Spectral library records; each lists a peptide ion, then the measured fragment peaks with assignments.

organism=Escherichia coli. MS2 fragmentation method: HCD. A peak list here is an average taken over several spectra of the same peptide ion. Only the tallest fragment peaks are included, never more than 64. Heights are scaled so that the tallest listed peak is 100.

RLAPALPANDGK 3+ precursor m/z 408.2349
838.450|1.6
696.368|4.7 [y7-H2O]
668.376|2.2
626.400|4.0
622.404|12.3 [b6]
601.294|39.6 [y6]
599.316|6.5
597.341|2.3
594.407|18.7 [a6]
584.279|1.6 [y6-H2O 13C]
583.283|5.5 [y6-H2O]
556.315|35.4
547.310|2.5
529.351|1.6
520.796|15.7
512.249|1.7
511.791|3.7
509.320|66.8 [b5]
504.241|13.7 [y5]
486.233|2.5 [y5-H2O]
481.325|30.3 [a5]
473.200|3.0
456.276|4.5
455.190|1.7 [int. PANDG]
438.282|1.8 [b4]
433.205|10.1 [y4]
416.263|17.8
416.181|2.8 [y4-NH3]
406.227|2.3
398.167|14.3 [int. PAND]
391.231|3.0
348.688|1.7 [y7-H2O++]
345.223|3.9
341.230|12.8 [b3]
334.691|3.1
319.161|3.9 [y3]
301.151|23.2 [y6++]
300.163|1.7
292.145|1.9 [y6-H2O++]
283.140|5.6 [int. PAN]
257.161|2.5
230.077|1.8 [int. ND]
219.645|3.8 [b4++]
215.799|1.7
204.135|15.1 [y2]
197.129|1.7
186.124|3.3 [y2-H2O]
183.150|3.0
175.119|10.4
158.093|1.9
157.134|7.4
157.109|2.2
147.114|3.6 [y1]
143.118|2.1
141.102|7.2
136.076|2.3
130.086|2.8 [y1-NH3]
129.102|10.7 [y1-H2O]
120.081|2.8
115.087|2.0
112.087|1.9 [imm(R-NH3)]
110.072|6.6
102.055|3.0
86.097|100.0 [imm(L/I)]
How sure: 99%